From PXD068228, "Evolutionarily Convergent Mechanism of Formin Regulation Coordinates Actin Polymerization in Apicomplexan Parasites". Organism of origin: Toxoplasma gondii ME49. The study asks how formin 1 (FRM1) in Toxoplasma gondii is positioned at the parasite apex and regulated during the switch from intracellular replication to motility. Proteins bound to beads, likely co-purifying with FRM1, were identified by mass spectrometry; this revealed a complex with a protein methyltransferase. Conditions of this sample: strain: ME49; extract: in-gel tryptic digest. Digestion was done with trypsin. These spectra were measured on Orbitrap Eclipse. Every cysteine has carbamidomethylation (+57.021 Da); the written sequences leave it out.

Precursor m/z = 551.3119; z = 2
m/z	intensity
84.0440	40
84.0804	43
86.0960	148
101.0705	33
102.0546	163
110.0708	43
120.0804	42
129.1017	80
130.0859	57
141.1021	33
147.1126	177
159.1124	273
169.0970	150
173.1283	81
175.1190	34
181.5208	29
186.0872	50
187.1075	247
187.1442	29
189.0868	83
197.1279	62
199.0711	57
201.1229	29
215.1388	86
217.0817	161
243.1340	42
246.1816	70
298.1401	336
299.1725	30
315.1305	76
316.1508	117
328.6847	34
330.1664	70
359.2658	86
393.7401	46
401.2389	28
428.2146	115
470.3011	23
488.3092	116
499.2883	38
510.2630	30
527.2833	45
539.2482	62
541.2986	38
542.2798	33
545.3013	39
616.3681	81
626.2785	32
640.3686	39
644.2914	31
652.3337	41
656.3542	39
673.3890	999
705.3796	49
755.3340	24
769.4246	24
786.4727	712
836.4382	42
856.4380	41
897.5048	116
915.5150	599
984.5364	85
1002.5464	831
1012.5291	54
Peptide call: VSELGQELVK
Assignment confidence: 0.99
Modified residues: none
Monoisotopic mass: 1100.6077 Da
Intensity explained: 86%
Bonds covered: 9 of 9
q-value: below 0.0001
Protein: Trichohyalin (TGME49_225200, S8EXC3)
Location: 62-71
Measured neutral mass: 1100.609 Da
Ions assigned:
673.3890 y6
1002.5464 y9
786.4727 y7
915.5150 y8
298.1401 b3-H2O
159.1124 a2
187.1075 b2
147.1126 y1
102.0546 immonium E
217.0817 int(SE)
169.0970 b2-H2O
86.0960 immonium L/I
316.1508 b3
897.5048 y8-H2O
488.3092 y4
428.2146 int(ELGQ)
215.1388 int(EL-CO)
359.2658 y3
984.5364 y9-H2O
189.0868 int(SE-CO)
616.3681 y5
129.1017 y1-H2O
315.1305 int(GQE)
330.1664 int(SEL)
246.1816 y2
199.0711 int(SE-H2O)
130.0859 y1-NH3
186.0872 int(GQ)
393.7401 y7++
84.0804 immonium K-NH3
243.1340 int(EL)
856.4380 b8
84.0440 immonium E-H2O
328.6847 y6-NH3++
101.0705 immonium Q
299.1725 int(LGQ)
470.3011 y4-H2O